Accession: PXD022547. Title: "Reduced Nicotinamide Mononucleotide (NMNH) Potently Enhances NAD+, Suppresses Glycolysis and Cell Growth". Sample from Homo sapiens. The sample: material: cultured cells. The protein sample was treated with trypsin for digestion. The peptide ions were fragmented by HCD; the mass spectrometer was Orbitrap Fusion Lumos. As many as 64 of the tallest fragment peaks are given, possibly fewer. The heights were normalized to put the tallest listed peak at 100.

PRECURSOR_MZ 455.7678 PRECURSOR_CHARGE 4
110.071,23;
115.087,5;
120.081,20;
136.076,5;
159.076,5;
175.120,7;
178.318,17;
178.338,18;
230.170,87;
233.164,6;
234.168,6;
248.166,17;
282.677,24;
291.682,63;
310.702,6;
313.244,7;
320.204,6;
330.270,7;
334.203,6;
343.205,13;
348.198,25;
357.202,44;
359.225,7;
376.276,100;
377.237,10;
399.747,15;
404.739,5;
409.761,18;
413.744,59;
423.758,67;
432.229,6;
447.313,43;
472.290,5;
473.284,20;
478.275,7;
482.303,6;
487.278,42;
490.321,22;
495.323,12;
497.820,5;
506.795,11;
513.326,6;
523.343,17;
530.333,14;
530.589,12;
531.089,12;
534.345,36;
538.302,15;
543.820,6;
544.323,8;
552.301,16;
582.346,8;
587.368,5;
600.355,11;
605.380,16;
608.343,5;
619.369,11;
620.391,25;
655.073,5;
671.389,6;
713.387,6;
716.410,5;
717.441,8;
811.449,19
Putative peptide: (+229.16)-KHSMLFIEASAK(+229.16)
Match probability: 75%
Competing matches: K(+229.16)HSMLFIEASAK(+229.16) 25%
The peaks do not settle the modification site.
Species: Homo sapiens
Measured neutral mass: 1819.042 Da
Ion assignments, assuming the first: 110.071 (imm H); 120.081 (imm F); 159.076 (int AS); 230.170 (intact tag); 248.166 (b2++); 282.677 (b3-H2O++); 291.682 (b3++); 330.270 (a1); 348.198 (b4-H2O++); 357.202 (b4++); 376.276 (y1); 404.739 (b5-H2O++); 413.744 (b5++); 447.313 (y2); 478.275 (b6-H2O++); 487.278 (b6++); 495.323 (b2); 534.345 (y3); 543.820 (b7++); 587.368 (y4-H2O); 605.380 (y4); 608.343 (b8++); 716.410 (y5-H2O)